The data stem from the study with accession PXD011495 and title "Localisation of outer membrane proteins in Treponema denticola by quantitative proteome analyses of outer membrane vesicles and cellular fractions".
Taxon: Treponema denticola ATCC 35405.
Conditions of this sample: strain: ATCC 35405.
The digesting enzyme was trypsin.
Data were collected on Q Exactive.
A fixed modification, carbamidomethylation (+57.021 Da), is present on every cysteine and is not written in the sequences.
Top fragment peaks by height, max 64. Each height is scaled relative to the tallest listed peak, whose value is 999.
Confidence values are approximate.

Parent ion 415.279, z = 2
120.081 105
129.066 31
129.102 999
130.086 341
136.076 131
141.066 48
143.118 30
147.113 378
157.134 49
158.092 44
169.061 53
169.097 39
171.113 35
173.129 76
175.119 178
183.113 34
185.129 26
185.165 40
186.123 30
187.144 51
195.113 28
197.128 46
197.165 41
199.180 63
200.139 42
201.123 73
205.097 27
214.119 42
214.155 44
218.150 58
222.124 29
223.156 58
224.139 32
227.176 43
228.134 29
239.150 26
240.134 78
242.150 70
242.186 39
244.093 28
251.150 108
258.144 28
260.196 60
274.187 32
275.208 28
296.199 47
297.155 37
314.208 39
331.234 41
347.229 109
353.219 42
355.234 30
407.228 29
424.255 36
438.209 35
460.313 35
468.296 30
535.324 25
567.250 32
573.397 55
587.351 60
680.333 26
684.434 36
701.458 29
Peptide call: KQLISIK [strong, 95%]
Mods: none; Elemental formula: C38H72N10O10; Theoretical neutral mass: 828.5433 Da; Cleavages seen: 6 of 6; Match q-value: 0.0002; Neutral mass: 828.543 Da
Identified fragments: 129.10: y1-H2O, 130.09: y1-NH3, 147.11: y1, 239.15: b2-H2O, 240.13: b2-NH3, 242.19: y2-H2O, 260.20: y2, 296.20: int LIS-H2O, 314.21: int LIS, 347.23: y3, 353.22: b3-NH3, 355.23: int QLI, 460.31: y4, 573.40: y5, 684.43: y6-NH3, 701.46: y6